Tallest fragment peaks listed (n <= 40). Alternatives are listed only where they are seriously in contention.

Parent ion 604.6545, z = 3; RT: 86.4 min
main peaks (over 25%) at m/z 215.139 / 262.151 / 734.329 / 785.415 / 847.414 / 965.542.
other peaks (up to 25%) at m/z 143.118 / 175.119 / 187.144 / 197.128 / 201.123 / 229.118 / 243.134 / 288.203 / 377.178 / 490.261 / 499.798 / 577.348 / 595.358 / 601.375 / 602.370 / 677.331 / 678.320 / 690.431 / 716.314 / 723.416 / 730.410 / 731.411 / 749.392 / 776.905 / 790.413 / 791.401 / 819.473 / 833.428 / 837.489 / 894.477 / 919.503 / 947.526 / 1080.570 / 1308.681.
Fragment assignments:
175.12	y1
201.12	DL-CO internal
215.14	a2
229.12	DL internal
243.13	b2
262.15	y2
377.18	y3
490.26	y4
577.35	b5-H2O
595.36	b5
690.43	b6-H2O
716.31	y6-H2O
723.42	PRVLEQ internal
734.33	y6
776.91	y13-NH3²⁺
785.42	y13²⁺
819.47	b7-H2O
837.49	b7
847.41	y7
947.53	b8-H2O
965.54	b8
Peptide call: EIPRVLEQLEDLDSR
Probability: 99%
Theoretical neutral mass: 1810.9425 Da
Precursor error: -0.5 ppm
Matched intensity: 74%
Cleavages seen: 9 of 14
Protein: DNA (cytosine-5)-methyltransferase 1 (DNMT1, P26358)
Protein's organism: Homo sapiens
Residues whose order the peaks leave open: E1-I2, P3-V5, L6-E7, E10-D11

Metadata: The sample was prepared from Homo sapiens. Experimental condition: strain: NB4; material: cells; medium: RPMI-1640; method: label-free nanoLC-MS/MS, Q Exactive, Top10 HCD. The protease here was trypsin. Fragmentation | HCD.